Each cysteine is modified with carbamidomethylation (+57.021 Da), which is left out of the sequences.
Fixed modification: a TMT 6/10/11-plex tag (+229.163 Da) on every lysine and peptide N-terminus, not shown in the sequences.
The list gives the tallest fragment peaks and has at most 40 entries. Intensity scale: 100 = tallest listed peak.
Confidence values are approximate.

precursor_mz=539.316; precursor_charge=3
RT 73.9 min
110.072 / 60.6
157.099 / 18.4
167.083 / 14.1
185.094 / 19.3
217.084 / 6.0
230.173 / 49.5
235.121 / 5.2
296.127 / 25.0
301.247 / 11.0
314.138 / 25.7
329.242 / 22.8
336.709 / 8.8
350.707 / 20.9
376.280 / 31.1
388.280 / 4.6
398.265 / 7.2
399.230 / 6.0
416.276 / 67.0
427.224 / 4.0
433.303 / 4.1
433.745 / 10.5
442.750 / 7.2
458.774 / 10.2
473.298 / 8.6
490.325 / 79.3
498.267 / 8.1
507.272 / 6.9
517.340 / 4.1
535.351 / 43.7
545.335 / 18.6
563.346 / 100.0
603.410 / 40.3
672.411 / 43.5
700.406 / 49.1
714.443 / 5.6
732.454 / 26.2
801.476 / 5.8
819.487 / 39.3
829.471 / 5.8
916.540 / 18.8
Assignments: y1 = 376.28, y2 = 490.33, y3 = 603.41, y4 = 732.45, y5 = 819.49, y6 = 916.54, y6 2+ = 458.77, b1 = 329.24, b2 = 416.28, b3 = 563.35, b4 = 700.41, b4 2+ = 350.71, b5 2+ = 399.23, b6 2+ = 442.75, b7 2+ = 507.27, y2-NH3 = 473.30, y4-H2O = 714.44, y5-H2O = 801.48, b2-H2O = 398.27, b3-H2O = 545.34, b6-H2O 2+ = 433.75, b7-H2O 2+ = 498.27, a1 = 301.25, a2 = 388.28, a3 = 535.35, a4 = 672.41, internal PS-CO = 157.10, internal PS-H2O = 167.08, internal PS = 185.09, internal SE = 217.08, internal HP = 235.12, internal PSE-H2O = 296.13, internal PSE = 314.14, internal PSEI = 427.22, immonium H = 110.07, intact tag = 230.17
Peptide call: VSFHPSEINK
Est. probability: 99%
Other contenders: none
Modifications: only the fixed ones
Molecular formula: C68[13C]8H120N16[15N]2O20
Theoretical neutral mass: 1614.9135 Da
Cleavages seen: 9 of 9
Neutral mass: 1614.926 Da
Order not shown by the fragments: none

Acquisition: Sampled organism(s): Desulfitobacterium hafniense DCB-2. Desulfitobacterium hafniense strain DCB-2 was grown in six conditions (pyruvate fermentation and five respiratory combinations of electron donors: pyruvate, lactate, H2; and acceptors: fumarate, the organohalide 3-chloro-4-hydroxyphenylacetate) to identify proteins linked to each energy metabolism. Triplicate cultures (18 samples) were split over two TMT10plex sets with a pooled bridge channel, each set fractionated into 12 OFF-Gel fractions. Experimental condition: strain: DCB-2; material: cells; extract: OFF-Gel peptide fraction; fraction: 09. Proteins were proteolysed with trypsin. MS instrument: Orbitrap Fusion Lumos | fragmentation: HCD.